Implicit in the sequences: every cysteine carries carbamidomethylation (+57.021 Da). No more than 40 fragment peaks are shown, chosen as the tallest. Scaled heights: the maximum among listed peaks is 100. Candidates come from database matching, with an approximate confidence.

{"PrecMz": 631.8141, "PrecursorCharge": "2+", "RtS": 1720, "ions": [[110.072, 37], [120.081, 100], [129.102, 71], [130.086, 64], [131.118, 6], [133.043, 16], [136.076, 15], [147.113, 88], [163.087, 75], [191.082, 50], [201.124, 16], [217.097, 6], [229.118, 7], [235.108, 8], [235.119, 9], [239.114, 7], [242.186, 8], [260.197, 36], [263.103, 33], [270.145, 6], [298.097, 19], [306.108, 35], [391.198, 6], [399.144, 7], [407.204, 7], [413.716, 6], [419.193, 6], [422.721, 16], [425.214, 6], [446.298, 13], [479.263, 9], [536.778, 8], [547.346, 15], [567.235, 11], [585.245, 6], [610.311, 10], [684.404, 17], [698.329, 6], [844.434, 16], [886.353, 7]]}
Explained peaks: 110.072 is imm. H, 120.081 is imm. F, 129.102 is y1-18, 130.086 is y1-17, 133.043 is imm. C(cam), 147.113 is y1, 163.087 is a1, 191.082 is b1, 201.124 is internal DI-28, 229.118 is internal DI, 239.114 is internal HT, 242.186 is y2-18, 260.197 is y2, 298.097 is internal CH, 306.108 is b2, 391.198 is a3, 399.144 is internal CHT, 413.716 is y7-18^2+, 419.193 is b3, 422.721 is y7^2+, 425.214 is internal HTSV, 446.298 is y4, 479.263 is y8^2+, 536.778 is y9^2+, 547.346 is y5, 684.404 is y6, 844.434 is y7, 886.353 is b7-18
Potential peptides:
#1 [+43.0058]-FDICHTSVLK: high, 90%
PTMs: carbamylation on the N-terminus
Chemical formula: C55H87N15O17S
Calculated monoisotopic mass: 1261.6125 Da
Order not fixed by the main ion series: S7-V8

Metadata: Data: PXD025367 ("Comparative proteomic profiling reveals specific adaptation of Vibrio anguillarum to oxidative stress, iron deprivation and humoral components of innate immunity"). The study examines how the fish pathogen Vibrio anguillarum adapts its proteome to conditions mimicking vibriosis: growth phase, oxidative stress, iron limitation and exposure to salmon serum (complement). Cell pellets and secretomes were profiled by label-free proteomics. The sample: organism: Vibrio anguillarum. The sample was digested using trypsin. Instrument used: Q Exactive. Fragmentation used: HCD.